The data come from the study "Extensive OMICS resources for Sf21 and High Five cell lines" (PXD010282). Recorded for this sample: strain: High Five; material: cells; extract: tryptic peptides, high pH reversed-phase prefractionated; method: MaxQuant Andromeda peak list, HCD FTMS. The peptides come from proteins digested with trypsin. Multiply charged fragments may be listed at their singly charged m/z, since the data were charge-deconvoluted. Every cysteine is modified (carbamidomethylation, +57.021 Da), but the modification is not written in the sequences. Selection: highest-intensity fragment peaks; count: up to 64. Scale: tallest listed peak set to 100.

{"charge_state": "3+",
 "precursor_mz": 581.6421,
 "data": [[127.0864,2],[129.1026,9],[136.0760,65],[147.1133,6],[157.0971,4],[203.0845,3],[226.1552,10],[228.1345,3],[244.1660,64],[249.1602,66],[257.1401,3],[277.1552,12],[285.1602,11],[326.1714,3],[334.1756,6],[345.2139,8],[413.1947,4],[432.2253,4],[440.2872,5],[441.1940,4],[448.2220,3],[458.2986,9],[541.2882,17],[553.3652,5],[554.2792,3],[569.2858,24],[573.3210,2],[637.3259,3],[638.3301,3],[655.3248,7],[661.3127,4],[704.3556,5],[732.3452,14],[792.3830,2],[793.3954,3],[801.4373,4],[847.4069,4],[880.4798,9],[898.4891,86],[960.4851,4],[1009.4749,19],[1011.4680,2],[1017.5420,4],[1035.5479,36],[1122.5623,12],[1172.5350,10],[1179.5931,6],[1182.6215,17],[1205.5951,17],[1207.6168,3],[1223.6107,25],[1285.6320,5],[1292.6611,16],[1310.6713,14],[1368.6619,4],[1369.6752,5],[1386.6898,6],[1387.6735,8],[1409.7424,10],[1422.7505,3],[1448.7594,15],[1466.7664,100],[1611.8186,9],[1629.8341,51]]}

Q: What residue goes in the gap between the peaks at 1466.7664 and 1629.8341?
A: It works out to 163.0677, which fits tyrosine (Y) (residue mass 163.0633).

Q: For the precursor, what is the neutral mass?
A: Take the m/z, subtract 1.00728, multiply what remains by 3, and you get 1741.904 Da.

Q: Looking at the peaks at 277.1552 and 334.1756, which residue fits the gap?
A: The gap is 57.0204, which matches glycine (G), residue mass 57.0215.

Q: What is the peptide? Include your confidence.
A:
1. LYGVQFHPEVDLTPK: 0.99

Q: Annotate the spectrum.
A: y13+ at 1466.7664, y8+ at 898.4891, a2+ at 249.1602, imm Y at 136.0760, y2+ at 244.1660, y14+ at 1629.8341, y9+ at 1035.5479, y10+ at 1182.6215, y11-H2O+ at 1292.6611, y13-H2O+ at 1448.7594, y11+ at 1310.6713, b2+ at 277.1552, y12+ at 1409.7424, y2-H2O+ at 226.1552, y14-H2O+ at 1611.8186, y4+ at 458.2986, y1-H2O+ at 129.1026, y8-H2O+ at 880.4798, y3+ at 345.2139, b3+ at 334.1756, y1+ at 147.1133, y4-H2O+ at 440.2872, b11+ at 1285.6320, y9-H2O+ at 1017.5420, internal GVQF at 432.2253, y7+ at 801.4373, internal GV at 157.0971, internal QFH at 413.1947, internal YGVQ at 448.2220, internal PEVDL at 554.2792, internal PEV at 326.1714, internal VQ at 228.1345, y5+ at 573.3210

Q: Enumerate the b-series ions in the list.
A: b2, b3 and b11.